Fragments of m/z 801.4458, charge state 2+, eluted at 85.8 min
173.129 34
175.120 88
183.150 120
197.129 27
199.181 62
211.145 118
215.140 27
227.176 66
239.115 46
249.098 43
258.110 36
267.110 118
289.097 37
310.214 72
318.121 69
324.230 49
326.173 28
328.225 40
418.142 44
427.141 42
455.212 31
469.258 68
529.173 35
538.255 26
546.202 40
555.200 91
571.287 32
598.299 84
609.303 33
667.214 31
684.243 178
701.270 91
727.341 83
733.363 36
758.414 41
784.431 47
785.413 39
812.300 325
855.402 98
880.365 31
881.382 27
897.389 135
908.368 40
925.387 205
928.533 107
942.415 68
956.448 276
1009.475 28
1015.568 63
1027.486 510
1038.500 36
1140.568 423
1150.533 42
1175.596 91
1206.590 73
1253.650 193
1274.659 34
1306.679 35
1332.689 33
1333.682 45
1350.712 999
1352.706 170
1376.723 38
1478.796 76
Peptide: ILTVC(+57.02)SPEVETIIK
Posterior probability: 0.90
Mods: carbamidomethylation on C5
Mass error: +1.5 ppm
Backbone bonds with an ion: 5 of 13
Peak annotations: 928.533: y8; 1175.596: y10; 310.214: b3-H2O; 227.176: b2; 1015.568: y9; 199.181: a2; 328.225: b3; 1274.659: y11

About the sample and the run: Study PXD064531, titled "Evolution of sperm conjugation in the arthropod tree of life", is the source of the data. Sample details: organism: Cuerna striata; material: spermatostyles (pooled from several males); extract: SDS-PAGE gel slice, in-gel tryptic digest; fraction: gel slice 2. The enzyme used for digestion was trypsin. MS used: Orbitrap Fusion Lumos.